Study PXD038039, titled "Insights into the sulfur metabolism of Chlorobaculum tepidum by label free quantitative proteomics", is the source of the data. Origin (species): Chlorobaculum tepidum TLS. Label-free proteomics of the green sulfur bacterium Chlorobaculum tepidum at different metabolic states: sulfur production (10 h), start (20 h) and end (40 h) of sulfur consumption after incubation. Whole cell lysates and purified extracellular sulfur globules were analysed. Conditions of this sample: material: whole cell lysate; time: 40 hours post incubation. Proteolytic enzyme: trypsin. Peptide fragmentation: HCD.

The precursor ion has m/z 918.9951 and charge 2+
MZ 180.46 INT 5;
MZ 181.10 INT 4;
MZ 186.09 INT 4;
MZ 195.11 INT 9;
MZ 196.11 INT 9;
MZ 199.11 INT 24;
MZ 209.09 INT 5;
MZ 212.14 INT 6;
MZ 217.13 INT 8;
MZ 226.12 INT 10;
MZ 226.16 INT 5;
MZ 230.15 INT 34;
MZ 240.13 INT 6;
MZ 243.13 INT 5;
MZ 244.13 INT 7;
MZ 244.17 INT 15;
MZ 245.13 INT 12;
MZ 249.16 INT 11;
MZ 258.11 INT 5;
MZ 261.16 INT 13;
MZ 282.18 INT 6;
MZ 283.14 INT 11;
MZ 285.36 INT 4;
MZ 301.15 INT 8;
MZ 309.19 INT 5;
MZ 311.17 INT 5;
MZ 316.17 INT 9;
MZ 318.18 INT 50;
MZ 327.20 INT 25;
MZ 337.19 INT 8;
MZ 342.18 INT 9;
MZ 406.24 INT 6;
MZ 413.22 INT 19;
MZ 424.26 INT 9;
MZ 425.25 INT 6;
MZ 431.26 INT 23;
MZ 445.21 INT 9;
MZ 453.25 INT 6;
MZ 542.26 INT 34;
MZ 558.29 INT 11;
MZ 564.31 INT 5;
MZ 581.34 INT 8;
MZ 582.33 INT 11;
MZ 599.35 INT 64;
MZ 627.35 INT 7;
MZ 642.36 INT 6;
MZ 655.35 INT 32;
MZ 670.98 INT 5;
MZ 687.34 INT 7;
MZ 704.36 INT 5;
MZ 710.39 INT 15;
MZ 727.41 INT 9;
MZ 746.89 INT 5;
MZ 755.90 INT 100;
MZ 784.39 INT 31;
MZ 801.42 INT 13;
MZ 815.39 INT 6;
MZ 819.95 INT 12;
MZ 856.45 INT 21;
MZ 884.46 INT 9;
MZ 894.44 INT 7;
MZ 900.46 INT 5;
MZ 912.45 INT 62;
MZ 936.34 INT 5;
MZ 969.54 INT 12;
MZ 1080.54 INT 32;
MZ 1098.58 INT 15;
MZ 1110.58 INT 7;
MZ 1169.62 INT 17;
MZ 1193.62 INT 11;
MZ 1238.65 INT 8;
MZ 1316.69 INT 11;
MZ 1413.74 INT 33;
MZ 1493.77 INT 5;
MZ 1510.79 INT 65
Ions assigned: 261.16 -> y2 +NK, 318.18 -> y3 +G, 431.26 -> y4 +I, 599.35 -> y6 +PA, 727.41 -> y7 +Q, 856.45 -> y8 +E, 969.54 -> y9 +I, 1098.58 -> y10 +E, 1169.62 -> y11 +A, 1316.69 -> y12 +F, 1413.74 -> y13 +P, 1510.79 -> y14 +P, 755.90 -> y14^2, 819.95 -> y15^2 +K, 199.11 -> b2 +PT, 327.20 -> b3 +K, 424.26 -> b4 +P, 1110.58 -> b10, 1238.65 -> b11 +Q, 244.13 -> y2-NH3, 301.15 -> y3-NH3, 582.33 -> y6-NH3, 710.39 -> y7-NH3, 1493.77 -> y14-NH3, 746.89 -> y14-H2O^2, 181.10 -> b2-H2O, 309.19 -> b3-H2O, 406.24 -> b4-H2O, 195.11 -> internal PP, 212.14 -> internal TK-H2O, 217.13 -> internal PF-CO, 226.12 -> internal QP, 226.16 -> internal KP, 230.15 -> internal TK, 243.13 -> internal EI, 245.13 -> internal PF, 258.11 -> internal EQ, 282.18 -> internal PAI, 316.17 -> internal PFA, 342.18 -> internal PPF, 413.22 -> internal PPFA, 445.21 -> internal PFAE, 453.25 -> internal PAIGN, 542.26 -> internal PPFAE, 558.29 -> internal PFAEI, 655.35 -> internal PPFAEI, 687.34 -> internal PFAEIE
Best candidate: PTKPPFAEIEQPAIGNK
Confidence: very high, 99%
Close rivals: n/a
Formula: C84H133N21O25; Intensity explained: 73%; Bonds covered: 13 of 16; Taxon: Chlorobaculum tepidum; Termini: one end was not made by the enzyme